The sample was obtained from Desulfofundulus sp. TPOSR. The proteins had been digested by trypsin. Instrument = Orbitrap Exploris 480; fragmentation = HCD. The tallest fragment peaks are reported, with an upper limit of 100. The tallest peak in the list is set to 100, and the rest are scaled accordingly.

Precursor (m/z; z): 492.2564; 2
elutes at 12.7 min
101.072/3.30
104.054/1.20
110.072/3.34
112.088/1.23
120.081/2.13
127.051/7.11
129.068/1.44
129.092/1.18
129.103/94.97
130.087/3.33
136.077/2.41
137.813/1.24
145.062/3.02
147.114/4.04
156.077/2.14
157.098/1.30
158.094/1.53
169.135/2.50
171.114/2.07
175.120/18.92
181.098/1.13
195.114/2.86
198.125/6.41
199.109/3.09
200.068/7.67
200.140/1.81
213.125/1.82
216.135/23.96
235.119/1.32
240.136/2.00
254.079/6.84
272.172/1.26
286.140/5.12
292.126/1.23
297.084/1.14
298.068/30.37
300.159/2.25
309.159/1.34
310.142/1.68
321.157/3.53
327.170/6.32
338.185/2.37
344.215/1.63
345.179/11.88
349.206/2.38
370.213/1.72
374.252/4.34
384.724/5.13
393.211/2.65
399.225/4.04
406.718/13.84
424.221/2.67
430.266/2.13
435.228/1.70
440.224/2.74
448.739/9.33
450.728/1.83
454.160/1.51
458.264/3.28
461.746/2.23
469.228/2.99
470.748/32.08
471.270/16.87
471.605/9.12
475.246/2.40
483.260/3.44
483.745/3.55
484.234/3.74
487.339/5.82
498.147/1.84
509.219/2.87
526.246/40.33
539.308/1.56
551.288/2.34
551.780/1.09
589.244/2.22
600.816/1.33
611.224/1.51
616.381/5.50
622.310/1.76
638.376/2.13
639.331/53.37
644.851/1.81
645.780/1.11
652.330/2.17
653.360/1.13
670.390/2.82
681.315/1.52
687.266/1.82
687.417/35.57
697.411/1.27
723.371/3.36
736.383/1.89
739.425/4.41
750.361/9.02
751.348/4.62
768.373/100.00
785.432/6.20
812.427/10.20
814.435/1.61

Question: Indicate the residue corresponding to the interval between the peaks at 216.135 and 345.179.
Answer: The gap comes to 129.044. The residue that fits is glutamate (E), residue mass 129.043.

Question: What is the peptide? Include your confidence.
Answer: {"SKELGMYR": "99%"}

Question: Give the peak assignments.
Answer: 768.373 -> y6; 639.331 -> y5; 526.246 -> y4; 216.135 -> b2; 175.120 -> y1; 345.179 -> b3; 448.739 -> y7++; 750.361 -> y6-H2O; 198.125 -> b2-H2O; 327.170 -> b3-H2O; 751.348 -> y6-NH3; 483.745 -> precursor-NH3++; 321.157 -> y2-NH3; 458.264 -> b4; 199.109 -> b2-NH3; 469.228 -> y3; 509.219 -> y4-NH3; 440.224 -> y7-NH3++; 136.077 -> imm Y; 338.185 -> y2; 300.159 -> internal-ELG; 430.266 -> a4; 171.114 -> internal-LG; 622.310 -> y5-NH3; 158.094 -> y1-NH3; 112.088 -> imm R-NH3; 104.054 -> imm M

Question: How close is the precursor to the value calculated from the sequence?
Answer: Computed m/z 492.2526, giving +7.8 ppm error.

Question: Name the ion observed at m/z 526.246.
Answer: m/z 526.246 is y4: the last 4 residues (GMYR), charge 1+.

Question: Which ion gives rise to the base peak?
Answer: Peak m/z 768.373 -> y6: the last 6 residues (ELGMYR), charge 1+.

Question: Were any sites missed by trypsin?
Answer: 1 found, after K2.